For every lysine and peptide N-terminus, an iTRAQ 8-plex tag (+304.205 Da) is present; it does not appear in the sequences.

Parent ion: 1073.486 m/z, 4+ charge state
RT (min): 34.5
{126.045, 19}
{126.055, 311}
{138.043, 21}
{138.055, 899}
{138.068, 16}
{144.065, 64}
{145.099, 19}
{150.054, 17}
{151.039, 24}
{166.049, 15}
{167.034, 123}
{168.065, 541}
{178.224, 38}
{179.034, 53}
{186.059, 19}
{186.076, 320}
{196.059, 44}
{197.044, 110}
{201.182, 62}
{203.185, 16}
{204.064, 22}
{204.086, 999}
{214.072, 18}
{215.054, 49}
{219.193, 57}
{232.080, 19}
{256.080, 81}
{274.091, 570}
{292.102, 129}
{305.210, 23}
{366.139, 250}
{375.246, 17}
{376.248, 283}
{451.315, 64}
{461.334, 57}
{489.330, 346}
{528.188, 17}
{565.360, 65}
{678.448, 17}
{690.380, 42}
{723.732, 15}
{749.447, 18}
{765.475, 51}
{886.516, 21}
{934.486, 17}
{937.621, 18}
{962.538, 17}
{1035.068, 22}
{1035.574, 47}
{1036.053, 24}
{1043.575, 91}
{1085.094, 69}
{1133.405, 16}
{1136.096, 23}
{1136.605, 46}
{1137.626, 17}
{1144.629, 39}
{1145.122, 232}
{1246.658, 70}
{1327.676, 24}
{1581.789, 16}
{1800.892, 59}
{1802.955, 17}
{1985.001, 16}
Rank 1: AIPYHSYN(+2204.77)ASINK
Match confidence: probable
Mods: an N-glycan of composition HexNAc4Hex5NeuAc2 on N8 | Chemical formula: C165[13C]14H284N30[15N]2O87 | Intensity explained: 76% | Bond coverage: 9 of 12 | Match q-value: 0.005 | Species: Bos taurus | Neutral mass: 4289.915 Da | Order taken from the database: P3-Y4, S6-Y7, N8-A9
What each peak is:
451.32 y1
565.36 y2
678.45 y3
765.48 y4
376.25 b1
489.33 b2
749.45 b4
886.52 b5
1136.61 b7
461.33 a2
138.06 ox HexNAc fragment
144.07 ox HexNAc fragment
168.07 ox HexNAc-2H2O
186.08 ox HexNAc-H2O
204.09 ox HexNAc
274.09 ox NeuAc-H2O
292.10 ox NeuAc
366.14 ox HexHexNAc
528.19 ox Hex2HexNAc
1043.58 Y0 2+
1145.12 Y1 2+
1246.66 Y2 2+
1327.68 Y3 2+
305.21 whole tag

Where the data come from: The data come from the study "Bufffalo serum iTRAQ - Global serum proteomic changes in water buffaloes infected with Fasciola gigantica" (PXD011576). Derived from Bos taurus. Recorded for this sample: material: serum; extract: abundant protein depletion (ProteoMiner), tryptic peptides. Peptides were produced with trypsin as the protease. Spectra were recorded on LTQ Orbitrap using HCD fragmentation.